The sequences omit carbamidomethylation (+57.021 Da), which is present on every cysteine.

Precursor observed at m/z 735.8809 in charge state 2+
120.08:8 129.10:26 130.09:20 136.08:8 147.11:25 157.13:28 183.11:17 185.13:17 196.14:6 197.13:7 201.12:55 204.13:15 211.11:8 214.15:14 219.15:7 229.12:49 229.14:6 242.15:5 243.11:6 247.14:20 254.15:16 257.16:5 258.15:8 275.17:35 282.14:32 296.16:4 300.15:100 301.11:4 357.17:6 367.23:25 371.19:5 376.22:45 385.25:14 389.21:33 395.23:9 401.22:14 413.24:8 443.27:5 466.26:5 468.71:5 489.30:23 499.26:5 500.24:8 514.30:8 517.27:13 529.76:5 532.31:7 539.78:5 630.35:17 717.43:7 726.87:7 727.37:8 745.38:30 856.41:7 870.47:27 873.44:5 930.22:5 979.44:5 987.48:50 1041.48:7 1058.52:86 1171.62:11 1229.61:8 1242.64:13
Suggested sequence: EVAIANQDLQNQK
Confidence: confident
Elemental formula: C61H103N19O23
Theoretical neutral mass: 1469.7474 Da
Share of listed intensity explained: 69%
Measured neutral mass: 1469.747 Da
Order not shown by the fragments: E1-V2
Labelled peaks:
129.10 → y1-H2O
130.09 → y1-NH3
147.11 → y1
157.13 → internal-AI-CO
185.13 → internal-AI
201.12 → a2
211.11 → b2-H2O
214.15 → internal-LQ-CO
229.12 → b2
242.15 → internal-LQ
243.11 → internal-NQ
257.16 → y2-H2O
258.15 → y2-NH3
275.17 → y2
282.14 → b3-H2O
300.15 → b3
357.17 → internal-QDL
385.25 → a4
389.21 → y3
395.23 → b4-H2O
413.24 → b4
466.26 → b5-H2O
499.26 → y4-H2O
500.24 → y4-NH3
517.27 → y4
529.76 → y9 2+
630.35 → y5
727.37 → precursor-NH3 2+
745.38 → y6
856.41 → y7-NH3
873.44 → y7
987.48 → y8
1058.52 → y9
1242.64 → y11

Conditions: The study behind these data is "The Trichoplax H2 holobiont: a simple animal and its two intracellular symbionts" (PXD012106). The sample material stems from Trichoplax sp. H2. Recorded for this sample: material: whole animals. Digest: trypsin. Recorded with HCD fragmentation (instrument: Q Exactive).